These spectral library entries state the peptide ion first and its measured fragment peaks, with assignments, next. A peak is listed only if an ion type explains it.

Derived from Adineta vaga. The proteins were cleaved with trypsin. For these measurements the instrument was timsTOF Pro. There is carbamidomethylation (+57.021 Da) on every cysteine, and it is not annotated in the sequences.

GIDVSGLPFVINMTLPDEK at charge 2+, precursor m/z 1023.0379
> 642.35 100 (b7)
> 488.24 70 (y4)
> 529.26 59 (b6)
> 614.35 57 (a7)
> 1403.72 48 (y12)
> 624.33 36 (b7-H2O)
> 702.37 30 (y6)
> 472.24 28 (b5)
> 947.45 18 (y8)
> 286.14 17 (b3)
> 1060.54 16 (y9)
> 601.32 16 (y5)
> 357.22 15 (a4)
> 501.27 15 (a6)
> 511.25 13 (b6-H2O)
> 985.53 10 (b10)
> 1159.61 9 (y10)
> 385.21 8 (b4)
> 444.24 8 (a5)
> 359.16 7 (int DVSG)
> 1098.62 6 (b11)
> 886.47 6 (b9)
> 739.40 5 (b8)
> 833.40 5 (y7)
> 880.47 4 (y16²⁺)
> 276.15 4 (y2)
Certainty: firm, 99%

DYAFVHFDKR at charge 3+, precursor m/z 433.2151
> 702.37 100 (y5)
> 565.31 76 (y4)
> 303.21 50 (y2)
> 251.10 26 (a2)
> 801.44 25 (y6)
> 474.75 16 (y7²⁺)
> 351.69 16 (y5²⁺)
> 286.19 11 (y2-NH3)
> 401.22 10 (y6²⁺)
> 510.27 10 (y8²⁺)
> 948.50 9 (y7)
> 501.27 9 (y8-H2O²⁺)
> 685.34 6 (y5-NH3)
> 418.24 6 (y3)
> 279.10 5 (b2)
> 350.14 4 (b3)
Certainty: firm, 99%

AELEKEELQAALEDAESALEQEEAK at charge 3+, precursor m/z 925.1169
> 1004.49 100 (y9)
> 846.42 94 (y7)
> 606.81 85 (b11²⁺)
> 733.34 83 (y6)
> 571.29 80 (b10²⁺)
> 917.46 72 (y8)
> 535.77 51 (b9²⁺)
> 1133.53 51 (y10)
> 1212.61 45 (b11)
> 1070.54 43 (b9)
> 942.48 36 (b8)
> 785.89 32 (b14²⁺ M+1)
> 663.35 31 (b12²⁺)
> 829.40 30 (b7)
> 604.29 30 (y5)
> 1141.57 29 (b10)
> 785.39 29 (b14²⁺)
> 1204.56 23 (y11)
> 1319.59 23 (y12)
> 476.24 20 (y4)
> 728.37 20 (b13²⁺ M+1)
> 358.16 19 (int LED)
> 716.32 18 (y6-NH3)
> 1448.64 16 (y13)
> 899.44 15 (y8-H2O)
> 727.87 15 (b13²⁺)
> 371.23 14 (int LEK)
> 986.48 14 (y9-H2O)
> 429.20 14 (int ALED)
> 443.21 13 (b4)
> 820.90 12 (b15²⁺)
> 458.22 12 (y4-H2O)
> 929.44 11 (b17²⁺ M+1)
> 347.19 11 (y3)
> 445.16 10 (int EDAE)
> 885.43 9 (b16²⁺)
> 1325.69 9 (b12)
> 329.18 9 (y3-H2O)
> 928.95 9 (b17²⁺)
> 385.21 8 (int AALE)
> 964.46 8 (b18²⁺)
Certainty: firm, 99%